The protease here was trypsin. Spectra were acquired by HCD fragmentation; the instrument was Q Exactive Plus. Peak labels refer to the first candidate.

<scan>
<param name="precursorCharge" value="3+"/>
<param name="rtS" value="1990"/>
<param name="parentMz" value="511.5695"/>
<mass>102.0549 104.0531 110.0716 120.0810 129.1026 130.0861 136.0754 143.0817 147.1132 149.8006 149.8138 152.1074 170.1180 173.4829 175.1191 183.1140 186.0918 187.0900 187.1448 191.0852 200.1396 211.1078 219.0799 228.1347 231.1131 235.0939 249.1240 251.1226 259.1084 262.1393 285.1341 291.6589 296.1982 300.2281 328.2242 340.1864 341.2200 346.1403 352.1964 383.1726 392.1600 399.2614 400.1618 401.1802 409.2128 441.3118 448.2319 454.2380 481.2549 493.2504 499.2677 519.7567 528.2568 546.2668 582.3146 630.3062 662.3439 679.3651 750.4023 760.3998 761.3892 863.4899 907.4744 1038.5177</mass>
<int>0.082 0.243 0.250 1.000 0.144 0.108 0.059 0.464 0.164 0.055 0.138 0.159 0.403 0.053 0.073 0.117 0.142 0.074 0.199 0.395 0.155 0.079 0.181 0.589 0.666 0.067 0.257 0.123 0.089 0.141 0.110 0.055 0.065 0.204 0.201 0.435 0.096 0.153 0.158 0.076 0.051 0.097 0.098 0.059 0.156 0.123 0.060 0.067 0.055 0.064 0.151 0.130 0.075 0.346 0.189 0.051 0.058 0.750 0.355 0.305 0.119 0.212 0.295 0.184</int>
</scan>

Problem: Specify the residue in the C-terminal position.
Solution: Lysine [K].

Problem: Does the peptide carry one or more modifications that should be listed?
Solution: Yes. The peptide carries the following: hydroxyisobutyrylation on K7.

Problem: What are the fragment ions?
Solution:
  102.0549 a1
  104.0531 M immonium
  110.0716 H immonium
  120.0810 F immonium
  129.1026 y1-H2O
  130.0861 y1-NH3
  147.1132 y1
  249.1240 a2
  259.1084 b2-H2O
  262.1393 y2
  346.1403 b3-H2O
  400.1618 HFD internal
  409.2128 y3
  454.2380 y6(2+)
  493.2504 MFK[hydroxyisobutyryl] internal
  499.2677 FK[hydroxyisobutyryl]H internal
  519.7567 y7(2+)
  528.2568 y4-H2O
  546.2668 y4
  630.3062 MFK[hydroxyisobutyryl]H internal
  760.3998 y5
  907.4744 y6
  1038.5177 y7

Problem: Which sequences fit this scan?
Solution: EFSMMFK[hydroxyisobutyryl]HFDK, probability 90%

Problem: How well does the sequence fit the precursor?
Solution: The expected m/z is 511.5686, making the error +1.8 ppm.

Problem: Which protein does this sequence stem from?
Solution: Spectrin alpha chain, non-erythrocytic 1 (Sptan1, P16546), residues 2327 to 2337.

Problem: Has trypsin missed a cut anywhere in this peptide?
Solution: Zero missed sites.

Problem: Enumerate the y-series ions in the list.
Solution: y1, y2, y3, y4, y5, y6 and y7.